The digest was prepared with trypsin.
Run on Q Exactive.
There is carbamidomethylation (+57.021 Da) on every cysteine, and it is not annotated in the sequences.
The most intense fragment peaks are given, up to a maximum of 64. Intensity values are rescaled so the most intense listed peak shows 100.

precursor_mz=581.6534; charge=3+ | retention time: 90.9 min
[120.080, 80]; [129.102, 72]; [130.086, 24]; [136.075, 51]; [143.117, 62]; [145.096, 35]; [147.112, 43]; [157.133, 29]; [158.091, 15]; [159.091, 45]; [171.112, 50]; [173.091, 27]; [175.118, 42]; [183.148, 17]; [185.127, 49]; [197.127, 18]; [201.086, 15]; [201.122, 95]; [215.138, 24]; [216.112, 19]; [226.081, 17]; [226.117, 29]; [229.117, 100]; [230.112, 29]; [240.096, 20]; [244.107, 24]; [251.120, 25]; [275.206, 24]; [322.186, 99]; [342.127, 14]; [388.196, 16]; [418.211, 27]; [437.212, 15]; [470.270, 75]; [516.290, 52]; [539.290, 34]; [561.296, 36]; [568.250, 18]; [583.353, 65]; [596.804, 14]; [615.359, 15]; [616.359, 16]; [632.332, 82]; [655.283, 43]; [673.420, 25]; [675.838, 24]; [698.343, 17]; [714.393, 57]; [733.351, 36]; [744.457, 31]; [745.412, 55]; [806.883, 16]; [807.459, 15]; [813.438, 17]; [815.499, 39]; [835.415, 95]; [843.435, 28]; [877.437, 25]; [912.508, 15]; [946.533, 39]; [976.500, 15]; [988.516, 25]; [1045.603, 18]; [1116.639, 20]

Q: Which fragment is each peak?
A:
129.102	y(1)-H2O
130.086	y(1)-NH3
143.117	a(2)
147.112	y(1)
171.112	b(2)
275.206	y(2)
673.420	y(6)
698.343	b(7)
744.457	y(7)
813.438	y(16)-H2O^2
815.499	y(8)
946.533	y(9)
1045.603	y(10)
1116.639	y(11)

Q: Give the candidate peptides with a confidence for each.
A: VAEQQAAVMAAGLLDKK
Conf.: high, 99%
Other candidates: none
Probably mixed in: VRVDIMENQSMDFR/3 at m/z 580.61, with y(1) 175.118, y(2) 322.186, y(3) 437.212, b(4) 470.270, y(4) 568.250, b(5) 583.353, y(5) 655.283, b(6) 714.393, b(7) 843.435